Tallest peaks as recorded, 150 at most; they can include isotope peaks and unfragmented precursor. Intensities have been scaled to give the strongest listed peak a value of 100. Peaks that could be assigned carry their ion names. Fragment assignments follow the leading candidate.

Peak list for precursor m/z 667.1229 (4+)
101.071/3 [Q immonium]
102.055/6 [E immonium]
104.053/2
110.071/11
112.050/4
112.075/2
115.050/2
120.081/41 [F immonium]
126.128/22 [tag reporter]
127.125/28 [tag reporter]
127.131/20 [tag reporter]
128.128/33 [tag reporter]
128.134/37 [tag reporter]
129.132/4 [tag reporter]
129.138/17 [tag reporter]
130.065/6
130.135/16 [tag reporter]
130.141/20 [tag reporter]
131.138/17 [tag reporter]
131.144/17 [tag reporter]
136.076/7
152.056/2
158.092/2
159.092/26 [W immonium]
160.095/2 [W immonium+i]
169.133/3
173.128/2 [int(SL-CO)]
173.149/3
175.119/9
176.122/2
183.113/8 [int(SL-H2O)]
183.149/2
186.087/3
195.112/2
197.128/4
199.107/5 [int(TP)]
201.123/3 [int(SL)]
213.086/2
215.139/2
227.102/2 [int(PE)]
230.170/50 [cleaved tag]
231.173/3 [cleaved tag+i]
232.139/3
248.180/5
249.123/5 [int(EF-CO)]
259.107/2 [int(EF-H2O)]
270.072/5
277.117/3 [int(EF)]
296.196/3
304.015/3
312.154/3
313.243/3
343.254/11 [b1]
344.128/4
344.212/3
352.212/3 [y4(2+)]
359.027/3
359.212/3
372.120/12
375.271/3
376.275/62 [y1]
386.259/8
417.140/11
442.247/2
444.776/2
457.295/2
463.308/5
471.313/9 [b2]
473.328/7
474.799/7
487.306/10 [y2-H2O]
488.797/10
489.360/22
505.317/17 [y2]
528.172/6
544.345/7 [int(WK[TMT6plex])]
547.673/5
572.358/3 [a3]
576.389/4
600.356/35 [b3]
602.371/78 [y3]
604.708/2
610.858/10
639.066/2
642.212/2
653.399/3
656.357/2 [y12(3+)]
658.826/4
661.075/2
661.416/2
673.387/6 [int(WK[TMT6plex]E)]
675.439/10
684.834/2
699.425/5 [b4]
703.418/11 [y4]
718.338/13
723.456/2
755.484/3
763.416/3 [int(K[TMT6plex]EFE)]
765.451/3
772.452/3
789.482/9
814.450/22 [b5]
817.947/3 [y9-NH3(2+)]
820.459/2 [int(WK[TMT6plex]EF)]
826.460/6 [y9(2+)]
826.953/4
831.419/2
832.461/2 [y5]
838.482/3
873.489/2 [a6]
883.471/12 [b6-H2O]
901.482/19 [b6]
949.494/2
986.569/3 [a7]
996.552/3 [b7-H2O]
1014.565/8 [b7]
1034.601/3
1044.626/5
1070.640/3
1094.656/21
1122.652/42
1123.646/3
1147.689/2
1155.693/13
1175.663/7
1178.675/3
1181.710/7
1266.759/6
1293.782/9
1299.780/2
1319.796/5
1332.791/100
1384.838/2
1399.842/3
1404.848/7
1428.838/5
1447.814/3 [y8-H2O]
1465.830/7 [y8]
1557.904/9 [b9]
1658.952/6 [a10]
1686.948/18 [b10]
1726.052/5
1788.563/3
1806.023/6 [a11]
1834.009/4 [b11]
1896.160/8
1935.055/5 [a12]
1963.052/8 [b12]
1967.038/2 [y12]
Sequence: [TMT6plex]-LQEVDSLWK[TMT6plex]EFETPEK[TMT6plex]
Probability: 0.99
Alternative assignments: none found
Modifications: a TMT 6/10/11-plex tag on the N-terminus, a TMT 6/10/11-plex tag on K9 and a TMT 6/10/11-plex tag on K16
Elemental formula: C114[13C]12H196N23[15N]3O36
Theoretical neutral mass: 2664.4619 Da
Mass error: +0.2 ppm
Backbone bonds with an ion: 15 of 15
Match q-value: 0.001
Measured neutral mass: 2664.462 Da
Order not shown by the fragments: none

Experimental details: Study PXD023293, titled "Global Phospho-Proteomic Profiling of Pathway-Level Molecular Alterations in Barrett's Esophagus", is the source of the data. Taxon: Homo sapiens. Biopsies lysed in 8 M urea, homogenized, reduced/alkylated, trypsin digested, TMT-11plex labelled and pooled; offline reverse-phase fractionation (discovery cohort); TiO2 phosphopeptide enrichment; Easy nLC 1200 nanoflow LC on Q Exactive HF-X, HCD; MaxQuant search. Protein cleavage by trypsin. The mass spectrometer was Q Exactive HF-X. Where isotope peaks gave a fragment's charge, it was converted to its singly charged m/z.